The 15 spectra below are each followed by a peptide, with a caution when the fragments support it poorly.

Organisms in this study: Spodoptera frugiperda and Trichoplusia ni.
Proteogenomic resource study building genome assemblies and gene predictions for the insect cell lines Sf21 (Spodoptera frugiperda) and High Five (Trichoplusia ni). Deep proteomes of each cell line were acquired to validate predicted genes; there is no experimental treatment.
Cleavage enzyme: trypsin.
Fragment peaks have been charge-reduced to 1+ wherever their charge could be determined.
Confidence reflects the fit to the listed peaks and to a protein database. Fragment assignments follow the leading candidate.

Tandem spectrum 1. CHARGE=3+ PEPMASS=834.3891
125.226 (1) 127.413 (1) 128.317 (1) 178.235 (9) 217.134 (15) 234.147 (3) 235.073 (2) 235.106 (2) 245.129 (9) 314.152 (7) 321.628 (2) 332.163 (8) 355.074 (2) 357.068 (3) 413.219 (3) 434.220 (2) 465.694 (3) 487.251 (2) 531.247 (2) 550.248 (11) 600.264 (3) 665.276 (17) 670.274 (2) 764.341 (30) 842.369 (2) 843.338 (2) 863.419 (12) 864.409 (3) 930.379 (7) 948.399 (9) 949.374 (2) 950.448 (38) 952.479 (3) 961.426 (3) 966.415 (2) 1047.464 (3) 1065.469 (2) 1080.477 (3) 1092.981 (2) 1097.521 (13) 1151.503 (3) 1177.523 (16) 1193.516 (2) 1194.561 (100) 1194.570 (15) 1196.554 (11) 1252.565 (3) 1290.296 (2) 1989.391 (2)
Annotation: 234.15 y2+ | 550.25 y5+ | 665.28 y6+ | 764.34 y7+ | 863.42 y8+ | 950.45 y9+ | 1097.52 y10+ | 1194.56 y11+ | 531.25 b5+ | 966.42 b10+ | 1065.47 b11+ | 1080.48 y10-NH3+ | 1177.52 y11-NH3+ | 600.26 b6-H2O+ | 948.40 b10-H2O+ | 949.37 b10-NH3+ | 1047.46 b11-H2O+ | 217.13 int. PF-CO | 245.13 int. PF | 314.15 int. PFS-H2O | 332.16 int. PFS
Best match: ISDNTSSSSSVEIPFSVVDNSDSK
ID confidence: 90%
Share of listed intensity explained: 77%; Precursor neutral mass: 2500.145 Da

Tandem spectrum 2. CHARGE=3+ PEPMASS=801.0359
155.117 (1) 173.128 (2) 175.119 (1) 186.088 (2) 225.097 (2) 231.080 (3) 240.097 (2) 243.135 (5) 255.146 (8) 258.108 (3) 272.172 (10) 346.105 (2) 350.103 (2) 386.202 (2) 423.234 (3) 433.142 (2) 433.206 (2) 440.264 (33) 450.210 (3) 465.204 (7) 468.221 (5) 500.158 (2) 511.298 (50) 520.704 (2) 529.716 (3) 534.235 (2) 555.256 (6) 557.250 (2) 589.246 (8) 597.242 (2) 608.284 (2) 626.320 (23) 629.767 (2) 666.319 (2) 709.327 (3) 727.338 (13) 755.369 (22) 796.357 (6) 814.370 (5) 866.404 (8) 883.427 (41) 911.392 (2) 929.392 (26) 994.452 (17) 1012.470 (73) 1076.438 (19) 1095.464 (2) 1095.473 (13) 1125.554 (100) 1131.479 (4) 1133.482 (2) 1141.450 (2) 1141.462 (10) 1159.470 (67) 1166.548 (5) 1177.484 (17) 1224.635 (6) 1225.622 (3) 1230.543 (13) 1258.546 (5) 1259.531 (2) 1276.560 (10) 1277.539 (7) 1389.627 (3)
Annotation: 175.12 y1+ | 272.17 y2+ | 440.26 y4+ | 511.30 y5+ | 626.32 y6+ | 755.37 y7+ | 883.43 y8+ | 1012.47 y9+ | 1125.55 y10+ | 1224.64 y11+ | 468.22 b5+ | 555.26 b6+ | 727.34 b8+ | 814.37 b9+ | 929.39 b10+ | 465.20 b10++ | 1076.44 b11+ | 1177.48 b12+ | 589.25 b12++ | 1276.56 b13+ | 1389.63 b14+ | 255.15 y2-NH3+ | 423.23 y4-NH3+ | 866.40 y8-NH3+ | 433.21 y8-H2O++ | 994.45 y9-H2O+ | 450.21 b5-H2O+ | 608.28 b7-H2O+ | 709.33 b8-H2O+ | 796.36 b9-H2O+ | 911.39 b10-H2O+ | 529.72 b11-H2O++ | 1159.47 b12-H2O+ | 1258.55 b13-H2O+ | 629.77 b13-H2O++ | 225.10 int. SH | 240.10 int. EQ-H2O | 243.14 int. IE | 258.11 int. EQ | 350.10 int. SDM[+15.9949]
Best match: SGVSHSATSDM[+15.9949]TVIEQEDAPAPR
ID confidence: 99%
Share of listed intensity explained: 88%; Precursor neutral mass: 2400.086 Da

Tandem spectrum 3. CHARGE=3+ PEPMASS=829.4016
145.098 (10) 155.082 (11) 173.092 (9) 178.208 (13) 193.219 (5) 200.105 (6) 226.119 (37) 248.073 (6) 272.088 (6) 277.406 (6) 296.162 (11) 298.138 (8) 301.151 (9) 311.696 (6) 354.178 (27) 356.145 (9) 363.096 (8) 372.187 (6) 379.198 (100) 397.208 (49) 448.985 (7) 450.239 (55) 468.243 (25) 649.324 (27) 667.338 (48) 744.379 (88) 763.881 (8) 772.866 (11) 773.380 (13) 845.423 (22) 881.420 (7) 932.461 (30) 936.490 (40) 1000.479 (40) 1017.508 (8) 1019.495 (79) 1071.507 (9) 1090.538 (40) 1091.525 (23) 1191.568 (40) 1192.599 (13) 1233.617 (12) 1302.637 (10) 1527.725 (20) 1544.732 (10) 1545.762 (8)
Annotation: 744.38 y6+ | 845.42 y7+ | 932.46 y8+ | 1019.50 y9+ | 1090.54 y10+ | 1191.57 y11+ | 1544.73 y14+ | 772.87 y14++ | 296.16 b3+ | 397.21 b4+ | 468.24 b5+ | 667.34 b7+ | 1527.73 y14-NH3+ | 763.88 y14-H2O++ | 379.20 b4-H2O+ | 450.24 b5-H2O+ | 649.32 b7-H2O+ | 145.10 int. AT-CO | 155.08 int. AT-H2O | 173.09 int. AT | 226.12 int. PQ | 301.15 int. TAQ | 354.18 int. PQQ | 356.15 int. PEE | 372.19 int. ATAQ
Best match: [-17.0265]-QLATAQASSTPQQTASSTPEELEK
ID confidence: 90%
Share of listed intensity explained: 75%; Precursor neutral mass: 2485.183 Da

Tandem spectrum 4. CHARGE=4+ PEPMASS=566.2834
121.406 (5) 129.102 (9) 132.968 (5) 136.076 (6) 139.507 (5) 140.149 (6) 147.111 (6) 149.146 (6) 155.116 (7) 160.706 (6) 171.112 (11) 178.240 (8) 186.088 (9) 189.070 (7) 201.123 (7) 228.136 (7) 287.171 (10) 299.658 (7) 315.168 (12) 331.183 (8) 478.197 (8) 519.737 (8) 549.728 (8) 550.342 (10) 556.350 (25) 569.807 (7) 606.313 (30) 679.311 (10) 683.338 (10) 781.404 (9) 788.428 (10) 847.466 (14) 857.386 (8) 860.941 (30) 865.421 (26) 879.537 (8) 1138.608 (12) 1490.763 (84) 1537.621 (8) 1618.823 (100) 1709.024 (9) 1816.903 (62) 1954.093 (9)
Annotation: 147.11 y1+ | 556.35 y5+ | 1138.61 y10+ | 569.81 y10++ | 1490.76 y14+ | 781.40 y15++ | 1618.82 y16+ | 1816.90 y18+ | 606.31 y18+++ | 189.07 b2+ | 129.10 y1-H2O+ | 201.12 y2-NH3+ | 679.31 b15-H2O++ | 171.11 int. GL | 186.09 int. GAG | 228.14 int. GGL | 315.17 int. GGLS
Best match: MGGLSPTGAGASHHNVMTPQLAK
ID confidence: 90%
Share of listed intensity explained: 63%; Precursor neutral mass: 2261.104 Da

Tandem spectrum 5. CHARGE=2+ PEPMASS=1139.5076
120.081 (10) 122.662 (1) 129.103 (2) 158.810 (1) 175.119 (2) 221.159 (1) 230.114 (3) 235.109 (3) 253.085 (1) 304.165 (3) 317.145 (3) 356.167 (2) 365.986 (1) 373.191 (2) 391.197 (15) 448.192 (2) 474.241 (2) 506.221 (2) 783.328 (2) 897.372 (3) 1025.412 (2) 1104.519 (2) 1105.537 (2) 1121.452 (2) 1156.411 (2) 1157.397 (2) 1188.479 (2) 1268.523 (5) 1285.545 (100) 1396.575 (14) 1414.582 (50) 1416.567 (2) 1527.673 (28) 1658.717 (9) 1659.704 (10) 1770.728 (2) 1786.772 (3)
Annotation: 175.12 y1+ | 506.22 y4+ | 783.33 y6+ | 897.37 y7+ | 1285.55 y10+ | 1414.58 y11+ | 1527.67 y12+ | 1658.72 y13+ | 1786.77 y14+ | 304.17 b3+ | 391.20 b4+ | 1268.52 y10-NH3+ | 1396.58 y11-H2O+ | 373.19 b4-H2O+ | 474.24 b5-H2O+ | 129.10 a2+ | 230.11 int. TQ | 235.11 int. FS | 317.15 int. STQ | 120.08 Imm-F
Best match: GVFSTQMIEPYQNNYDSER
ID confidence: 99%
Share of listed intensity explained: 87%; Precursor neutral mass: 2277.001 Da

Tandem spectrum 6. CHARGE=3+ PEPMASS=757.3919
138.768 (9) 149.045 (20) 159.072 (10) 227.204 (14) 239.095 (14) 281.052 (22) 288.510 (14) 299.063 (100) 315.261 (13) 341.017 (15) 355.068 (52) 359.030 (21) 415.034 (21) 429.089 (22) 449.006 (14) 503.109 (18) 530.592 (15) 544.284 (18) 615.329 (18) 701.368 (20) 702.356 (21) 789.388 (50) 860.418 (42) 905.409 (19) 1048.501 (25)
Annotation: 544.28 y5+ | 615.33 y6+ | 702.36 y7+ | 789.39 y8+ | 860.42 y9+ | 1048.50 y11+
Best match: VDLAAALASPDVVSTASSASNAPR
ID confidence: 90%
Share of listed intensity explained: 29%; Precursor neutral mass: 2269.154 Da

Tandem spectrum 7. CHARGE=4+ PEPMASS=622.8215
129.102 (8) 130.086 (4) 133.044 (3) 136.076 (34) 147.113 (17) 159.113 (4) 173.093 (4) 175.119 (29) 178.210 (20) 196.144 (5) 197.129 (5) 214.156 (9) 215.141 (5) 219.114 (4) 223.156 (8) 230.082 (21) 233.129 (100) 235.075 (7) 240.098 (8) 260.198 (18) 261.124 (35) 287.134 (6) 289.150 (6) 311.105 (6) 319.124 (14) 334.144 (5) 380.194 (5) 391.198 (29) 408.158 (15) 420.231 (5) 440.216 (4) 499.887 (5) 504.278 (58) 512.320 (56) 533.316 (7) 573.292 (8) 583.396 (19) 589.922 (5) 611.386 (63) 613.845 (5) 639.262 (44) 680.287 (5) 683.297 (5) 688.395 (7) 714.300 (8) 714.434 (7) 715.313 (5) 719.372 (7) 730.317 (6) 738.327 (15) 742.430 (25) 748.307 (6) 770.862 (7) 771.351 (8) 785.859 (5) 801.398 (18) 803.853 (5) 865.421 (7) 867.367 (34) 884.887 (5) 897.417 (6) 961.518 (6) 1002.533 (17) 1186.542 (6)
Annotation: 147.11 y1+ | 260.20 y2+ | 420.23 y3+ | 533.32 y4+ | 719.37 y6+ | 961.52 y8+ | 512.32 b4+ | 611.39 b5+ | 742.43 b6+ | 129.10 y1-H2O+ | 130.09 y1-NH3+ | 801.40 y14-NH3++ | 865.42 y15-NH3++ | 583.40 a5+ | 714.43 a6+ | 133.04 Imm-C(cam)
Best match: RILEVMQQEANNTNKGEIC[+57.0215]LK
ID confidence: 90%
Share of listed intensity explained: 29%; Precursor neutral mass: 2487.257 Da

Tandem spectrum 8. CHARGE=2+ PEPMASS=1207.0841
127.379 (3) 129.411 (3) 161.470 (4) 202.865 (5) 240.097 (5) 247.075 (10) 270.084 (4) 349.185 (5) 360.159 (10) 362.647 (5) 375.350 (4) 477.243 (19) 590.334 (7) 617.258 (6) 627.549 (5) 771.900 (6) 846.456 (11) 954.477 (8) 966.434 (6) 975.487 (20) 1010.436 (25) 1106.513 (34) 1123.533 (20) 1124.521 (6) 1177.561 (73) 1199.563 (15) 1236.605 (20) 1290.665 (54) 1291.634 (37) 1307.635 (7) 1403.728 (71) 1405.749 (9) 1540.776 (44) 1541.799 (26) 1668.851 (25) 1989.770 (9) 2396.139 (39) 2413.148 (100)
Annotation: 349.19 y3+ | 477.24 y4+ | 590.33 y5+ | 846.46 y7+ | 975.49 y8+ | 1106.51 y9+ | 1177.56 y10+ | 1290.67 y11+ | 1403.73 y12+ | 1540.78 y13+ | 1668.85 y14+ | 247.08 b2+ | 360.16 b3+ | 617.26 b5+ | 1010.44 b8+ | 1123.53 b9+ | 1236.61 b10+ | 1307.64 b11+ | 954.48 y16-NH3++ | 2413.15 precursor+
Best match: DMIEQQQHLLAMEQQIQSSR
ID confidence: 99%
Share of listed intensity explained: 75%; Precursor neutral mass: 2412.154 Da

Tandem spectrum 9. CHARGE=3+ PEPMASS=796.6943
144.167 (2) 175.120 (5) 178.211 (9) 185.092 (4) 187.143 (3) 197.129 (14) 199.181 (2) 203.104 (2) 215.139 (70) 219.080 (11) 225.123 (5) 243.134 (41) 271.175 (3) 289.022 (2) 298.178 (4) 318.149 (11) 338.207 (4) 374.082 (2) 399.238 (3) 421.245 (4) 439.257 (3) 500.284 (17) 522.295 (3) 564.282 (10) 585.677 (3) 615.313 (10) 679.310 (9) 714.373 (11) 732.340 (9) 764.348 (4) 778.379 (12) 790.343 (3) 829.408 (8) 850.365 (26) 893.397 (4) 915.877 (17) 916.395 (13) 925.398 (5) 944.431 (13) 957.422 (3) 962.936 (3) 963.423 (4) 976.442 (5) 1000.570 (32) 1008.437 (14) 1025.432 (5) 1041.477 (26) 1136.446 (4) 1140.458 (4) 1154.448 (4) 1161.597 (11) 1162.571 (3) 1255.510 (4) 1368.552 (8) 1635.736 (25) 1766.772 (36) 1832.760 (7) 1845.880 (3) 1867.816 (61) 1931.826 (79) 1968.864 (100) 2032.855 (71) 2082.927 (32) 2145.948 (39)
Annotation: 175.12 y1+ | 564.28 y4+ | 679.31 y5+ | 778.38 y6+ | 893.40 y7+ | 1008.44 y8+ | 764.35 y12++ | 850.37 y14++ | 915.88 y15++ | 1931.83 y16+ | 2032.86 y17+ | 2145.95 y18+ | 243.13 b2+ | 271.18 y2-NH3+ | 500.28 y4-CH4SO+ | 615.31 y5-CH4SO+ | 829.41 y7-CH4SO+ | 944.43 y8-CH4SO+ | 732.34 y12-CH4SO++ | 1635.74 y14-CH4SO+ | 1766.77 y15-CH4SO+ | 1867.82 y16-CH4SO+ | 957.42 y16-H2O++ | 1968.86 y17-CH4SO+ | 225.12 b2-H2O+ | 338.21 b3-H2O+ | 439.26 b4-H2O+ | 215.14 a2+ | 185.09 int. TT-H2O | 203.10 int. TT
Best match: ELLTTMGDRFTDDDVDEM[+15.9949]LR
ID confidence: 99%
Share of listed intensity explained: 73%; Precursor neutral mass: 2387.061 Da

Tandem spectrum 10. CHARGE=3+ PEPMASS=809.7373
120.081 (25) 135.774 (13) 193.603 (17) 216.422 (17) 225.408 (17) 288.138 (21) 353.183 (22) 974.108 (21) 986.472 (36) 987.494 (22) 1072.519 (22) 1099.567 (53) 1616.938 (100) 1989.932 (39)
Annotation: 986.47 y8+ | 1099.57 y9+ | 987.49 y17++ | 353.18 b3+ | 120.08 Imm-F
Best match: [-17.0265]-QIQTNAELFNSVLMQLSNEHK
ID confidence: 60%
Close rivals: something unlisted - 40%
Precursor neutral mass: 2426.190 Da

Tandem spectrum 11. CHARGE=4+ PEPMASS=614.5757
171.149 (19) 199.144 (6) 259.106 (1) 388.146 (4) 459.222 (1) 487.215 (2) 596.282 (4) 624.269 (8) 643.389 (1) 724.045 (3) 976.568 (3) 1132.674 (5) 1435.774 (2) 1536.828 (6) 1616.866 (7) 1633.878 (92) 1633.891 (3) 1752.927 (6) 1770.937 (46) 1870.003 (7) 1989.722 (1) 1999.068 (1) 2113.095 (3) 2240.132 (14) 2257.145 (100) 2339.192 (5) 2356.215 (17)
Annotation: 643.39 y6+ | 976.57 y9+ | 1132.67 y10+ | 1435.77 y13+ | 1536.83 y14+ | 1633.88 y15+ | 1770.94 y16+ | 1870.00 y17+ | 2113.10 y19+ | 724.05 y20+++ | 2257.15 y21+ | 2356.22 y22+ | 199.14 b2+ | 1616.87 y15-NH3+ | 1752.93 y16-H2O+ | 2240.13 y21-NH3+ | 2339.19 y22-NH3+ | 596.28 b12-NH3++ | 171.15 a2+ | 259.11 int. SGN | 388.15 int. SGNE
Best match: VVSGNEVHPTSTDRPHVAVLANR
ID confidence: 99%
Share of listed intensity explained: 95%; Precursor neutral mass: 2454.274 Da

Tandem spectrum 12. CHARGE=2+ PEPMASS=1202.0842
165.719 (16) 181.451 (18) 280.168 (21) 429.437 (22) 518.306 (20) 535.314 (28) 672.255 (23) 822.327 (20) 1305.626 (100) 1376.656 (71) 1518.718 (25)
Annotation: 535.31 y5+ | 1305.63 y12+ | 1376.66 y13+ | 1518.72 y15+
Best match: STFTTSIFAAAPDDETNVSLTSK
ID confidence: 60%
Close rivals: something unlisted - 40%
Precursor neutral mass: 2402.154 Da

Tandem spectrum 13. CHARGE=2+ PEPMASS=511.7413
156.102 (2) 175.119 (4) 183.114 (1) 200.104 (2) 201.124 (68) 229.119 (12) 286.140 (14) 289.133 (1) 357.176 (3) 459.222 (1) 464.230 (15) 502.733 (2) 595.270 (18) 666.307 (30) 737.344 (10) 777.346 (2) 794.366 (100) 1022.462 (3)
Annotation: 175.12 y1+ | 464.23 y4+ | 595.27 y5+ | 666.31 y6+ | 737.34 y7+ | 794.37 y8+ | 229.12 b2+ | 286.14 b3+ | 357.18 b4+ | 289.13 y2-NH3+ | 777.35 y8-NH3+ | 201.12 a2+ | 502.73 precursor-H2O++ | 200.10 int. GAA
Best match: DIGAAMGTMR
ID confidence: 99%
Share of listed intensity explained: 98%; Precursor neutral mass: 1021.468 Da

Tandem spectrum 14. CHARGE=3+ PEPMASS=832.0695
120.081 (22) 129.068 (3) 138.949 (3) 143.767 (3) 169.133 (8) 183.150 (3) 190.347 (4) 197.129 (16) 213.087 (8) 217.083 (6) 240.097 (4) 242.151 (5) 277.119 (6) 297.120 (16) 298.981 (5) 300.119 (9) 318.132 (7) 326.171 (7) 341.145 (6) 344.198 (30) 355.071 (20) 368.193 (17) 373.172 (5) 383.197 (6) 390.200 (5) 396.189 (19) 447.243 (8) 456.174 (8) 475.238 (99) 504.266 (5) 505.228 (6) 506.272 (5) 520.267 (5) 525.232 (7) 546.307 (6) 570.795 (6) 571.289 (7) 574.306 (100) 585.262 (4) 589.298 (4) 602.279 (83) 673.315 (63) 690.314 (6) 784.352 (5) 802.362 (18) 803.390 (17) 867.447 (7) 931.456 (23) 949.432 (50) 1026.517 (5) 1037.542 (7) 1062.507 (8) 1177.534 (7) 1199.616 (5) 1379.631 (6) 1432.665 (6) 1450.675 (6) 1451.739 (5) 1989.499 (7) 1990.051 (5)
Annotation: 390.20 y3+ | 505.23 y4+ | 602.28 y5+ | 673.32 y6+ | 802.36 y7+ | 949.43 y8+ | 1062.51 y9+ | 1177.53 y10+ | 1379.63 y12+ | 1450.68 y13+ | 690.31 b6+ | 803.39 b7+ | 931.46 b8+ | 373.17 y3-NH3+ | 585.26 y5-NH3+ | 784.35 y7-H2O+ | 1432.67 y13-H2O+ | 240.10 b2-H2O+ | 297.12 b3-H2O+ | 396.19 b4-H2O+ | 525.23 b5-H2O+ | 1026.52 b9-H2O+ | 1199.62 b11-NH3+ | 213.09 int. PD | 217.08 int. TD | 242.15 int. LQ | 277.12 int. EF | 300.12 int. TTD-H2O | 318.13 int. TTD | 341.15 int. PDQ | 456.17 int. PDQD | 120.08 Imm-F
Best match: EQGVEFLQLATTDIFEAPDQDK
ID confidence: 99%
Share of listed intensity explained: 53%; Precursor neutral mass: 2493.187 Da

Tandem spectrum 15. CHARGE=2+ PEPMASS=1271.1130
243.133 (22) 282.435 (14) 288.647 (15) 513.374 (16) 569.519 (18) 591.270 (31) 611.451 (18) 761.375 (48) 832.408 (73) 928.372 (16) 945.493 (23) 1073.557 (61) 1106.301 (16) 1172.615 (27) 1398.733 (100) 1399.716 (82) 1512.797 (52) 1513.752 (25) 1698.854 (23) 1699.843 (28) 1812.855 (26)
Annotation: 591.27 y4+ | 761.38 y6+ | 832.41 y7+ | 945.49 y8+ | 1073.56 y9+ | 1172.62 y10+ | 1398.73 y12+ | 1698.85 y15+ | 1812.86 y16+ | 243.13 b2+ | 1699.84 y15+ M+1
Best match: ELVMNAANGENPEVQLAAVQQC[+57.0215]R
ID confidence: 90%
Share of listed intensity explained: 63%; Precursor neutral mass: 2540.211 Da